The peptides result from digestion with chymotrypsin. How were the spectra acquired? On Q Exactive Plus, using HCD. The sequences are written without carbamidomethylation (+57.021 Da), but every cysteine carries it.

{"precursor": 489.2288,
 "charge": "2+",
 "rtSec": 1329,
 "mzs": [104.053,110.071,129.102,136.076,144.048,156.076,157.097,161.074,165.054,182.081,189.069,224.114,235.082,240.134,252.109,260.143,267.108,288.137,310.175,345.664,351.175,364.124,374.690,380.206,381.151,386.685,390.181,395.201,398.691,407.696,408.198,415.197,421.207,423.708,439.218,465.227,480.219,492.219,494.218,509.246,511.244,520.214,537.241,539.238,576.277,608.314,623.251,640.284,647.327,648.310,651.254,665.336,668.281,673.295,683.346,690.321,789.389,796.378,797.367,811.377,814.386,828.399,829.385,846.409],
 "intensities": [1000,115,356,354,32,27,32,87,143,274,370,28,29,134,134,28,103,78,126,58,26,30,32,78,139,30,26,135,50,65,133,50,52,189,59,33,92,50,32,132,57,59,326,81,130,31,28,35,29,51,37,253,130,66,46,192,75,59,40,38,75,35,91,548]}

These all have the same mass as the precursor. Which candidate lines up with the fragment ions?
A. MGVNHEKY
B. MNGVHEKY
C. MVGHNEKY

A, which is MGVNHEKY.

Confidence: 0.99
Assigned peaks: 104.053 -> imm(M), 846.409 -> y7, 189.069 -> b2, 129.102 -> int GV-CO, 136.076 -> imm(Y), 182.081 -> y1, 690.321 -> y5, 423.708 -> y7 2+, 381.151 -> int NHE, 395.201 -> y6 2+, 252.109 -> int NH, 408.198 -> int GVNH, 509.246 -> int NHEK, 668.281 -> b6, 576.277 -> y4, 310.175 -> y2, 110.071 -> imm(H), 267.108 -> int HE, 480.219 -> p-H2O 2+, 829.385 -> y7-NH3, 161.074 -> a2, 539.238 -> b5, 288.137 -> b3, 789.389 -> y6, 673.295 -> y5-NH3, 439.218 -> y3, 796.378 -> b7, 345.664 -> y5 2+, 511.244 -> a5, 421.207 -> y3-H2O, 398.691 -> b7 2+, 415.197 -> y7-NH3 2+, 651.254 -> b6-NH3, 828.399 -> y7-H2O, 640.284 -> a6, 157.097 -> int GV, 386.685 -> y6-NH3 2+, 224.114 -> int NH-CO, 260.143 -> a3, 390.181 -> b7-NH3 2+, 351.175 -> int VNH